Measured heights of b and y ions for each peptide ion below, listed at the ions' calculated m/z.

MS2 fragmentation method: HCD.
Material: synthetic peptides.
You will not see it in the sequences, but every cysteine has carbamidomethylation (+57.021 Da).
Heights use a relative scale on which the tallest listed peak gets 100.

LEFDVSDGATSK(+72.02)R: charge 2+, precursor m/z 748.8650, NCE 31
175.119   48 y1
243.134   94 b2
375.235   6 y2
390.202   7 b3
462.267   13 y3
496.754   1 y9++
505.229   18 b4
604.298   3 b5
634.352   7 y5
691.330   1 b6
691.373   54 y6
806.400   28 y7
893.432   100 y8
992.501   29 y9
1107.528   28 y10
1254.596   26 y11
1322.611   1 b12
1383.639   2 y12

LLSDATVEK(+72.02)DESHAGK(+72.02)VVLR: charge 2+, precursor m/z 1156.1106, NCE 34
175.119   86 y1
227.175   39 b2
288.203   21 y2
314.207   13 b3
387.271   29 y3
429.234   19 b4
486.340   33 y4
500.271   21 b5
601.319   17 b6
686.456   13 y5
743.477   57 y6
814.515   66 y7
855.955   24 y14++
941.997   19 y16++
951.573   47 y8
1038.605   54 y9
1043.027   18 y18++
1167.648   85 y10
1282.675   100 y11
1482.791   71 y12
1611.834   86 y13
1710.902   34 y14
1811.950   27 y15

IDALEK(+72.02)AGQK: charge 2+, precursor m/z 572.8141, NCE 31
147.113   22 y1
229.118   100 b2
275.171   2 y2
300.155   69 b3
332.193   25 y3
366.698   3 y6++
403.230   29 y4
407.221   2 b7++
413.239   7 b4
423.240   9 y7++
435.732   1 b8++
458.759   1 y8++
499.761   2 b9++
542.282   1 b5
603.346   40 y5
732.389   75 y6
845.473   38 y7
870.457   1 b8
916.510   74 y8
1031.537   61 y9

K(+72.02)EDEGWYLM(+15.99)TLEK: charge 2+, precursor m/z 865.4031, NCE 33
147.113   32 y1
276.155   29 y2
330.166   100 b2
389.239   27 y3
445.193   98 b3
490.287   64 y4
574.235   11 b4
637.323   41 y5
750.407   38 y6
817.336   11 b6
913.470   50 y7
1099.549   26 y8
1156.571   34 y9
1285.613   15 y10
1400.640   26 y11

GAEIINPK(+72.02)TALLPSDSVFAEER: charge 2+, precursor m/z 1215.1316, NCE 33
129.066   9 b2
175.119   28 y1
258.108   44 b3
304.162   8 y2
371.193   28 b4
504.241   11 y4
739.417   8 b14++
837.410   27 y7
1136.522   100 y10
1249.606   23 y11
1362.690   17 y12
1433.727   11 y13
1534.775   10 y14
1831.944   10 y16

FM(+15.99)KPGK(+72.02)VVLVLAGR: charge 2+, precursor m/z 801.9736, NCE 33
175.119   9 y1
232.140   2 y2
295.111   15 b2
303.178   3 y3
416.262   5 y4
423.206   2 b3
515.330   4 y5
590.874   8 y11++
628.414   5 y6
654.922   23 y12++
727.482   9 y7
777.396   1 b6
826.551   10 y8
1026.667   4 y9
1083.688   9 y10
1180.741   100 y11
1308.836   8 y12

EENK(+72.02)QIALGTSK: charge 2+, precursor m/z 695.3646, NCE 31
147.113   73 y1
234.145   48 y2
259.092   16 b2
335.193   17 y3
373.135   11 b3
392.214   89 y4
443.219   19 b7++
505.298   45 y5
509.301   18 y9++
566.322   16 y10++
573.251   17 b4
576.335   100 y6
689.419   55 y7
701.310   5 b5
814.394   4 b6
817.478   63 y8
885.431   9 b7
1017.594   22 y9
1131.637   10 y10

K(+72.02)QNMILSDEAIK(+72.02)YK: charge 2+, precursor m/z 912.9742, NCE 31
147.113   38 y1
310.176   28 y2
329.182   100 b2
443.225   66 b3
444.236   17 b7++
501.750   1 b8++
510.292   63 y3
513.261   3 y8++
566.271   1 b9++
574.265   47 b4
623.376   17 y4
658.332   9 b11++
687.349   7 b5
694.413   10 y5
800.433   7 b6
823.456   24 y6
839.921   2 b13++
938.483   17 y7
1002.492   2 b8
1025.515   60 y8
1138.599   73 y9
1202.572   3 b10
1251.683   30 y10
1315.656   4 b11
1382.724   15 y11
1496.766   29 y12
1624.825   1 y13

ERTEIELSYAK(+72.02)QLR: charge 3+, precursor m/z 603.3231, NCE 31
175.119   51 y1
288.203   14 y2
308.692   3 y4++
315.166   12 b5++
344.211   31 y5++
387.199   3 b3
416.262   26 y3
425.743   7 y6++
479.746   8 b8++
516.241   37 b4
616.378   48 y4
629.325   55 b5
687.415   100 y5
758.368   82 b6
817.425   5 b13++
839.960   1 y13++
850.478   37 y6
871.452   14 b7
937.510   49 y7
958.484   18 b8
1050.594   10 y8
1192.584   1 b10

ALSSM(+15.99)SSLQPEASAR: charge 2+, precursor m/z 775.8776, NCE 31
175.119   19 y1
185.128   16 b2
246.156   10 y2
333.188   13 y3
359.193   4 b4
379.693   1 y7++
404.225   10 y4
533.268   2 y5
593.260   1 b6
596.785   1 y11++
630.321   82 y6
640.301   2 y12++
680.292   2 b7
683.817   1 y13++
740.359   6 y14++
758.379   100 y7
793.376   1 b8
871.463   15 y8
921.435   2 b9
958.495   10 y9
1045.527   26 y10
1147.530   1 b11
1192.563   2 y11
1279.595   7 y12
1366.627   3 y13

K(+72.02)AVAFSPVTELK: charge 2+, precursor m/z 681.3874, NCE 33
147.113   7 y1
260.197   13 y2
272.160   85 b2
343.708   1 y6++
371.229   100 b3
389.239   5 y3
442.266   9 b4
490.287   23 y4
589.334   2 b5
676.366   3 b6
686.408   51 y6
773.440   40 y7
920.509   52 y8
973.535   3 b9
991.546   87 y9
1090.614   79 y10
1161.651   26 y11

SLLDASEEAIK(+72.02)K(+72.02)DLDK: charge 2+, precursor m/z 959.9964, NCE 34
147.113   32 y1
201.123   100 b2
262.140   24 y2
314.207   34 b3
429.234   25 b4
490.251   25 y4
690.367   64 y5
890.483   85 y6
1003.567   38 y7
1074.604   54 y8
1203.647   36 y9
1332.689   25 y10
1419.721   57 y11
1605.785   40 y13